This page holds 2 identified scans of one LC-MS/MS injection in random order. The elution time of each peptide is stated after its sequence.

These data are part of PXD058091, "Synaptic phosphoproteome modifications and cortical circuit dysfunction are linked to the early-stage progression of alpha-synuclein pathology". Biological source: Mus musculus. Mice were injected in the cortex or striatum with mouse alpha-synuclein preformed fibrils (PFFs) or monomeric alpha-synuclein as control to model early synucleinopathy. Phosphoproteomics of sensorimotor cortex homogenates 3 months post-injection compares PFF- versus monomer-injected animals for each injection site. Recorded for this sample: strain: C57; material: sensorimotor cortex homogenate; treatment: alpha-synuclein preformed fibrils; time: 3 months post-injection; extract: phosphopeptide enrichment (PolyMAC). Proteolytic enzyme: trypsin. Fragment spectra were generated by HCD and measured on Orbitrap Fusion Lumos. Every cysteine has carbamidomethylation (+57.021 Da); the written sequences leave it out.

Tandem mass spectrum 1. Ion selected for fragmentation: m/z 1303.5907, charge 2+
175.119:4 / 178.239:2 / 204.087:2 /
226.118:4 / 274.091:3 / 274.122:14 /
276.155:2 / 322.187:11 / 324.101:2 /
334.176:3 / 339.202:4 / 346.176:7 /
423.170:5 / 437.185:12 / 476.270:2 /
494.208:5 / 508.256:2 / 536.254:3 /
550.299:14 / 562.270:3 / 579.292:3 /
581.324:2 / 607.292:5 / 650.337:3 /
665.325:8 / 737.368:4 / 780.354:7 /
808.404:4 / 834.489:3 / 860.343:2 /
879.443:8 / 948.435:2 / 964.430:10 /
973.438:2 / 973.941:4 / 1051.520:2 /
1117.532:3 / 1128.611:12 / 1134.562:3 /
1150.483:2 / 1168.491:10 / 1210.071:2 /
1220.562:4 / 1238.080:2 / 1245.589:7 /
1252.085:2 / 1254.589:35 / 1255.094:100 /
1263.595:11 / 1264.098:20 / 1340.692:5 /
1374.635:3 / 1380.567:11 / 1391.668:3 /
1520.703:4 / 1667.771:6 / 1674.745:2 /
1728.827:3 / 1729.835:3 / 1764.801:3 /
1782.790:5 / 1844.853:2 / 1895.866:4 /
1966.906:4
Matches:
- PQILEPRPQS[+79.9663]PDLCDDDVEFR, 0.99
Identified fragments:
175.119:4 <y1> / 178.239:2 <none> / 204.087:2 <none> /
226.118:4 <b2> / 274.091:3 <none> / 274.122:14 <none> /
276.155:2 <none> / 322.187:11 <y2> / 324.101:2 <none> /
334.176:3 <none> / 339.202:4 <b3> / 346.176:7 <none> /
423.170:5 <none> / 437.185:12 <none> / 476.270:2 <none> /
494.208:5 <none> / 508.256:2 <none> / 536.254:3 <none> /
550.299:14 <y4> / 562.270:3 <none> / 579.292:3 <none> /
581.324:2 <b5> / 607.292:5 <none> / 650.337:3 <none> /
665.325:8 <y5> / 737.368:4 <none> / 780.354:7 <y6> /
808.404:4 <none> / 834.489:3 <b7> / 860.343:2 <none> /
879.443:8 <none> / 948.435:2 <none> / 964.430:10 <y16-98^2> /
973.438:2 <none> / 973.941:4 <none> / 1051.520:2 <none> /
1117.532:3 <none> / 1128.611:12 <b10-98> / 1134.562:3 <none> /
1150.483:2 <y9-18> / 1168.491:10 <y9> / 1210.071:2 <none> /
1220.562:4 <none> / 1238.080:2 <none> / 1245.589:7 <none> /
1252.085:2 <none> / 1254.589:35 <parent-98^2> / 1255.094:100 <parent-98^2 M+1> /
1263.595:11 <none> / 1264.098:20 <none> / 1340.692:5 <b12-98> /
1374.635:3 <none> / 1380.567:11 <y11> / 1391.668:3 <none> /
1520.703:4 <none> / 1667.771:6 <none> / 1674.745:2 <none> /
1728.827:3 <b15-98> / 1729.835:3 <b15-98 M+1> / 1764.801:3 <none> /
1782.790:5 <none> / 1844.853:2 <none> / 1895.866:4 <none> /
1966.906:4 <none>
tR = 67.6 min

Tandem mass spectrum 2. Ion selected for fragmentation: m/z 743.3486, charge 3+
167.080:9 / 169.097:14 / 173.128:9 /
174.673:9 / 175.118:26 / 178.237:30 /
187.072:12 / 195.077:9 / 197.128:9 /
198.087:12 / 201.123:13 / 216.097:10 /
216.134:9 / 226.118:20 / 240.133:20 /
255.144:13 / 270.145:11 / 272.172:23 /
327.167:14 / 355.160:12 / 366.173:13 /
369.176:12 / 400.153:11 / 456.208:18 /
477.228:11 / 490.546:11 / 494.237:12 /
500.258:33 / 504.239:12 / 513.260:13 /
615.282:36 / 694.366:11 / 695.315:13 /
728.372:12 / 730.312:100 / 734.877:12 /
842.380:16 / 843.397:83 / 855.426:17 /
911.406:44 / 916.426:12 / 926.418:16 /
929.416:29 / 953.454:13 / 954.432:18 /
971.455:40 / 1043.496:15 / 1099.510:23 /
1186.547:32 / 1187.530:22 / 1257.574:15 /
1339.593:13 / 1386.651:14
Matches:
- N[+0.9840]LHQSNFSLSGAQIDDNNPR, 0.95
Identified fragments:
167.080:9 <none> / 169.097:14 <none> / 173.128:9 <none> /
174.673:9 <none> / 175.118:26 <y1> / 178.237:30 <none> /
187.072:12 <none> / 195.077:9 <none> / 197.128:9 <none> /
198.087:12 <internal QS-18> / 201.123:13 <a2> / 216.097:10 <internal QS> /
216.134:9 <none> / 226.118:20 <none> / 240.133:20 <none> /
255.144:13 <y2-17> / 270.145:11 <none> / 272.172:23 <y2> /
327.167:14 <none> / 355.160:12 <none> / 366.173:13 <b3> /
369.176:12 <none> / 400.153:11 <none> / 456.208:18 <b8-18^2> /
477.228:11 <y8-18^2> / 490.546:11 <none> / 494.237:12 <b4> /
500.258:33 <y4> / 504.239:12 <none> / 513.260:13 <none> /
615.282:36 <y5> / 694.366:11 <none> / 695.315:13 <b6> /
728.372:12 <none> / 730.312:100 <y6> / 734.877:12 <none> /
842.380:16 <b7> / 843.397:83 <y7> / 855.426:17 <none> /
911.406:44 <b8-18> / 916.426:12 <none> / 926.418:16 <none> /
929.416:29 <b8> / 953.454:13 <y8-18> / 954.432:18 <y8-17> /
971.455:40 <y8> / 1043.496:15 <none> / 1099.510:23 <y10> /
1186.547:32 <b11> / 1187.530:22 <none> / 1257.574:15 <b12> /
1339.593:13 <none> / 1386.651:14 <y13>
tR = 50.9 min